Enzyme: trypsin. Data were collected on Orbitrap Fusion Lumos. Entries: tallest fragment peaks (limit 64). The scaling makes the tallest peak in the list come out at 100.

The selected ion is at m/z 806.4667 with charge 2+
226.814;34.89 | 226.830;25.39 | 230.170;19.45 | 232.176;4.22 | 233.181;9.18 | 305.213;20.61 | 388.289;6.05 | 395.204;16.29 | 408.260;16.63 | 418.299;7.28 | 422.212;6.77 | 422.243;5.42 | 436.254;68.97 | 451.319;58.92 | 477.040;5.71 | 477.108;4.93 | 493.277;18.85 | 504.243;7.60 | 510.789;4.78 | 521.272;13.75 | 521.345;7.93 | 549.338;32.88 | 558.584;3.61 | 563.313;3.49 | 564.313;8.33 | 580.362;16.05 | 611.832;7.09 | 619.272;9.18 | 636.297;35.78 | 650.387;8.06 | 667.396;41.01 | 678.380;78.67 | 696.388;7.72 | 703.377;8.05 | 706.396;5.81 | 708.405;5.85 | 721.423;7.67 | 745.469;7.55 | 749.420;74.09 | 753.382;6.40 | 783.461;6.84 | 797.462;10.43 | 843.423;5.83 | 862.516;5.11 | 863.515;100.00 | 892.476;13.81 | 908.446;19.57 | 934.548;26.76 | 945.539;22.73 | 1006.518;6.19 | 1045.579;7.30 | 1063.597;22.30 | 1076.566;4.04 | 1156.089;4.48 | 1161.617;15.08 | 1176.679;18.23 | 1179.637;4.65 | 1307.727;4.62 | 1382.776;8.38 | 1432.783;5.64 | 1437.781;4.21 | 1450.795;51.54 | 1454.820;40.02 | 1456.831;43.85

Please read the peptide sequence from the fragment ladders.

Precursor (2+) at m/z 806.4667: neutral mass 1610.919 Da.

Here is the y series, read from the C-terminus and starting from water plus a proton (19.018):
y1 451.319: +432.301 = K(+304.21)
y2 580.362: +129.043 = E
y3 667.396: +87.034 = S
y5 863.515: +196.119 = a gap, perhaps P + V
y6 934.548: +71.033 = A
y7 1063.597: +129.049 = E
y8 1176.679: +113.082 = L/I
Between the last y ion and the whole peptide (MH+): 435.25 = M with the terminal +304.21

Take a proton (1.007) as the start and read the b series from the N-terminus:
b1 436.254: +435.247 = M with the terminal +304.21
b2 549.338: +113.084 = L/I
b3 678.380: +129.042 = E
b4 749.420: +71.040 = A
b6 945.539: +196.119 = a gap, perhaps P + V
b8 1161.617: +216.078 = a gap, perhaps C + L/I, or D + T, or E + S
Going from the last b ion to the whole peptide (MH+ minus water): 432.30 = K(+304.21)

Combined: [TMTpro]-MLEA{196.119}SEK[TMTpro]. These steps give only the mass of each gap. Any L could be I.

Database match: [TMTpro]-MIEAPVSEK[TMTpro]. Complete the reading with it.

Gap 196.119 -> PV (196.121)
The peptide's calculated mass is 1610.920 Da.

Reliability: very high
Labelled peaks: y1+ = 451.319; y2+ = 580.362; y3+ = 667.396; y5+ = 863.515; y6+ = 934.548; y7+ = 1063.597; y8+ = 1176.679; b1+ = 436.254; b2+ = 549.338; b3+ = 678.380; b4+ = 749.420; b6+ = 945.539; b8+ = 1161.617; y7-H2O+ = 1045.579; a1+ = 408.260; a2+ = 521.345; a3+ = 650.387; a4+ = 721.423; p-H2O++ = 797.462; intact tag = 305.213